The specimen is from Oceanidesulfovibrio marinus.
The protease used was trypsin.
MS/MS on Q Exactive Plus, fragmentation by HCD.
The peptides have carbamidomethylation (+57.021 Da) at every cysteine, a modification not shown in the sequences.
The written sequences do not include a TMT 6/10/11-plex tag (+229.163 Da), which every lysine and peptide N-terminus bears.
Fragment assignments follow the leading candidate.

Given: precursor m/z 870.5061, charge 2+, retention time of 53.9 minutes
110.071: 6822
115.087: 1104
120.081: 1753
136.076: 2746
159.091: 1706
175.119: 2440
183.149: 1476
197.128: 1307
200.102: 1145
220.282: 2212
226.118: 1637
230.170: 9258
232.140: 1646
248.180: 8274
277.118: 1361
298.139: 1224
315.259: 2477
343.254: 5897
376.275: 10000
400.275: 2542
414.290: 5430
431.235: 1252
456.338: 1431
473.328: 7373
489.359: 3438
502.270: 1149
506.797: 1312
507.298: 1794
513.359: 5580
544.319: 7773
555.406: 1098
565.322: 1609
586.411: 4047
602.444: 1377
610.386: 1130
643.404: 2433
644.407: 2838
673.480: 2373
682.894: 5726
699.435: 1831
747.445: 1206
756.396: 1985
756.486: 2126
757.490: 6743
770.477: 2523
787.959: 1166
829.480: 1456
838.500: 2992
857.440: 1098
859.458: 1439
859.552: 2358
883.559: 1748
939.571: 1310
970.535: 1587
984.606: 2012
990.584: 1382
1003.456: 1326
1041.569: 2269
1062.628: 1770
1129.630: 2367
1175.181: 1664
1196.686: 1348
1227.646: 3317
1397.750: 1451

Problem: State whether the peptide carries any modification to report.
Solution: None to report.

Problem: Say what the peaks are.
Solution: y1 175.119; y2 232.140; y6 544.319; y8 756.396; y9 857.440; y10 970.535; y11 1041.569; y12 1227.646; y14 1397.750; b1 343.254; b2 414.290; b3 513.359; b4 699.435; b5 770.477; b6 883.559; b7 984.606; b9 1196.686; a1 315.259; internal GAA 200.102; Imm-W 159.091; intact tag 230.170

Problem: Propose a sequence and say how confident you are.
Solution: LAVWALTPDGAALGR, probability 0.99

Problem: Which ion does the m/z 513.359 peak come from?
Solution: Peak at m/z 513.359, assigned b3: the first 3 residues (LAV), charge 1+.